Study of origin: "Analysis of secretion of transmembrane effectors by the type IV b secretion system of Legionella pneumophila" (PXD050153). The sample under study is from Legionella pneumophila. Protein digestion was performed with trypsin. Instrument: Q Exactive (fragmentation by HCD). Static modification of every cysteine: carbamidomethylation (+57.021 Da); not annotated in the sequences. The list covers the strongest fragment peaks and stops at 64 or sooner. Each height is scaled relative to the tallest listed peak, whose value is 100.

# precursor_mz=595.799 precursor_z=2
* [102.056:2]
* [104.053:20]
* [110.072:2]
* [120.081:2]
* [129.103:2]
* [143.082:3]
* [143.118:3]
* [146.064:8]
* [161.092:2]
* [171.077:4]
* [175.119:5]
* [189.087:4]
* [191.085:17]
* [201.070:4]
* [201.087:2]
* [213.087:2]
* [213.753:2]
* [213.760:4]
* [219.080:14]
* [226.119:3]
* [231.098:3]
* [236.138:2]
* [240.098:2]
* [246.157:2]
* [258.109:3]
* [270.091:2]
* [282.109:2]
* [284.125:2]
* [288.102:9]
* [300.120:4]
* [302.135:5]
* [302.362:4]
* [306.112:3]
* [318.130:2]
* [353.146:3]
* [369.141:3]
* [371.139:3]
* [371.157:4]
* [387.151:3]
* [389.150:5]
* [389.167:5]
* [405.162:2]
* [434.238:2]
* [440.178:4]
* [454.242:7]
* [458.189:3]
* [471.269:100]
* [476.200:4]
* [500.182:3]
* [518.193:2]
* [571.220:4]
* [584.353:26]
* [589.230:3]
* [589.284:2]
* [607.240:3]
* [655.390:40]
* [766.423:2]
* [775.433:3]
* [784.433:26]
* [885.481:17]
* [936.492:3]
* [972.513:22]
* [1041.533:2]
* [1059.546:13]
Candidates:
1. MSSTEAIPQAR	0.99
PTMs: none
Monoisotopic mass: 1189.5761 Da
Explained intensity: 83%
Bond coverage: 9 of 10
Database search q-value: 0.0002
Precursor neutral mass: 1189.583 Da
Specificity: one end was not made by the enzyme
Peak assignments:
imm E: 102.056
imm M: 104.053
internal ST-CO: 161.092
internal ST-H2O: 171.077
y1+: 175.119
internal ST: 189.087
a2+: 191.085
b2-H2O+: 201.070
internal EA: 201.087
internal TE-H2O: 213.087
b2+: 219.080
internal PQ: 226.119
internal TE: 231.098
y2+: 246.157
internal TEA-H2O: 284.125
b3-H2O+: 288.102
internal STE-H2O: 300.120
internal TEA: 302.135
b3+: 306.112
internal STE: 318.130
b4-H2O+: 389.150
internal STEA: 389.167
internal SSTE: 405.162
y8-H2O++: 434.238
y4-NH3+: 454.242
y4+: 471.269
b5-H2O+: 518.193
y5+: 584.353
b6-H2O+: 589.230
b6+: 607.240
y6+: 655.390
y7-H2O+: 766.423
y7+: 784.433
y8+: 885.481
y9+: 972.513
y10-H2O+: 1041.533
y10+: 1059.546